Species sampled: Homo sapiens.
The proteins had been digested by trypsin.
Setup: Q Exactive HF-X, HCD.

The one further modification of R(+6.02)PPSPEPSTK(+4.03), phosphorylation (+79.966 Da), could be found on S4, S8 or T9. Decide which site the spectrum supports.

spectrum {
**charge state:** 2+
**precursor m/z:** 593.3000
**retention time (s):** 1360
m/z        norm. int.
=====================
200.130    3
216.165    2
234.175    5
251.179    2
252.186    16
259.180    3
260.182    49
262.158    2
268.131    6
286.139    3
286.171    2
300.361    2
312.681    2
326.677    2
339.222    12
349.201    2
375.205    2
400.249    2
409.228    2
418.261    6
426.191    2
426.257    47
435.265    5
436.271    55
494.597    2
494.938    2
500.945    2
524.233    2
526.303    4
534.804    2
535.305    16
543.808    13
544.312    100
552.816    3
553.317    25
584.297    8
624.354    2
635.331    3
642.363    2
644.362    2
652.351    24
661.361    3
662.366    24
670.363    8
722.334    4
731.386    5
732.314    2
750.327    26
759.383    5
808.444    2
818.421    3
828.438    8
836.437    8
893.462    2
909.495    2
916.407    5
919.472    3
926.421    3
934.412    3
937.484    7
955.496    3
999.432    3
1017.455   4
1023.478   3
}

When tested against y4 at 436.271, y6 at 662.366 and b6 at 750.327, the placement at S4 holds and the placement at S8 does not. Looking at y4 at 436.271, y6 at 662.366 and b6 at 750.327, the match is with S4, not with T9. R(+6.02)PPS(+79.97)PEPSTK(+4.03), modified at S4.

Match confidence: 99%
What each peak is:
mz,ion
252.186,y2
339.222,y3
436.271,y4
662.366,y6
926.421,y8
1023.478,y9
260.182,b2
524.233,b4
750.327,b6
934.412,b8
234.175,y2-H2O
418.261,y4-H2O
644.362,y6-H2O
731.386,y7-H3PO4
828.438,y8-H3PO4
426.257,b4-H3PO4
262.158,b5-H3PO4^2
652.351,b6-H3PO4
732.314,b6-H2O
326.677,b6-H3PO4^2
375.205,b7-H3PO4^2
836.437,b8-H3PO4
916.407,b8-H2O
937.484,b9-H3PO4
1017.455,b9-H2O
722.334,a6
544.312,precursor-H3PO4^2
584.297,precursor-H2O^2
268.131,int(PST-H2O)
286.139,int(PST)